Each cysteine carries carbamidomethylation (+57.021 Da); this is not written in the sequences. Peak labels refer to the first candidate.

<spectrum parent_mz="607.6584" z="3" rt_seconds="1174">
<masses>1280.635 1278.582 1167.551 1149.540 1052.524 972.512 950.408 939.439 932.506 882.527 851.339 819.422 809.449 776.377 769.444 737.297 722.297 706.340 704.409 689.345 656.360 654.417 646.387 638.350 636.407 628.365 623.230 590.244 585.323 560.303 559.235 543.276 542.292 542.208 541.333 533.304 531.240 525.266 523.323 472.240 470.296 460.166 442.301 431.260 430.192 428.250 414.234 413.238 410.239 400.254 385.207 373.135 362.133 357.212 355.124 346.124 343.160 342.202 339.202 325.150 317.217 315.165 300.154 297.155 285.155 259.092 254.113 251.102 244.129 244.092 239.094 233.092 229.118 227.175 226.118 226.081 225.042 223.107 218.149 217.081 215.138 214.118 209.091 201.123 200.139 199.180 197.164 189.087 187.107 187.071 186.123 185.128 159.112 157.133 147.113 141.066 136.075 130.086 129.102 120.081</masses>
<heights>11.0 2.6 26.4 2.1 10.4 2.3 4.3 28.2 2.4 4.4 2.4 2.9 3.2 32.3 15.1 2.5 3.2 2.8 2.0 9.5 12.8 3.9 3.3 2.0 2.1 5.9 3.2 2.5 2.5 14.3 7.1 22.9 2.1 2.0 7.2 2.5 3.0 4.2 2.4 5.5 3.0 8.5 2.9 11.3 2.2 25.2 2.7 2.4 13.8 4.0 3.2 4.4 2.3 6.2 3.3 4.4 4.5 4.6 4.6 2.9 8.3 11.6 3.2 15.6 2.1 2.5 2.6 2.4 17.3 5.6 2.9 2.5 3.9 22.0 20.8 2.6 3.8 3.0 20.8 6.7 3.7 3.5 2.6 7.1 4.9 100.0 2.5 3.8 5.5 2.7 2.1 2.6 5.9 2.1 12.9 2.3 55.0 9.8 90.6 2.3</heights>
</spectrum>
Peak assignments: y1 at 147.113; y2 at 218.149; y3 at 317.217; y3²⁺ at 159.112; y4 at 431.260; y5 at 560.303; y6 at 689.345; y7 at 776.377; y8 at 939.439; y9 at 1052.524; y10 at 1167.551; y11 at 1280.635; b2 at 227.175; b4 at 413.238; b5 at 541.333; b6 at 654.417; b7 at 769.444; b8 at 882.527; y1-H2O at 129.102; y1-NH3 at 130.086; y2-H2O at 200.139; y2-NH3 at 201.123; y4-NH3 at 414.234; y5-H2O at 542.292; y5-NH3 at 543.276; y10-H2O at 1149.540; b5-H2O at 523.323; b6-H2O at 636.407; a2 at 199.180; internal-IA-CO at 157.133; internal-IA at 185.128; internal-NV-CO at 186.123; internal-AD at 187.071; internal-SE-CO at 189.087; internal-NV at 214.118; internal-SE at 217.081; internal-YS-CO at 223.107; internal-EN-H2O at 226.081; internal-ID at 229.118; internal-YS-H2O at 233.092; internal-EN at 244.092; internal-DK at 244.129; internal-YS at 251.102; internal-EE at 259.092; internal-NVA at 285.155; internal-IAD at 300.154; internal-ADK at 315.165; internal-ENV-H2O at 325.150; internal-IDI at 342.202; internal-ENV at 343.160; internal-SEE at 346.124; internal-EEN-H2O at 355.124; internal-DKI at 357.212; internal-EEN at 373.135; internal-IADK at 428.250; internal-SEEN at 460.166; internal-KIDI at 470.296; internal-DKID at 472.240; imm Y at 136.075
Proposed peptide: IIADKIDIYSEENVAK
Confidence in the match: 0.99
Monoisotopic mass: 1819.9567 Da
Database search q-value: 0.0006

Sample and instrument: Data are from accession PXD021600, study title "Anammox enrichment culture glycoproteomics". The study's record names Candidatus Kuenenia stuttgartensis and Candidatus Brocadia sapporoensis. Recorded for this sample: material: enrichment culture biomass. Cleavage enzyme: trypsin. Data were collected with HCD fragmentation on Q Exactive.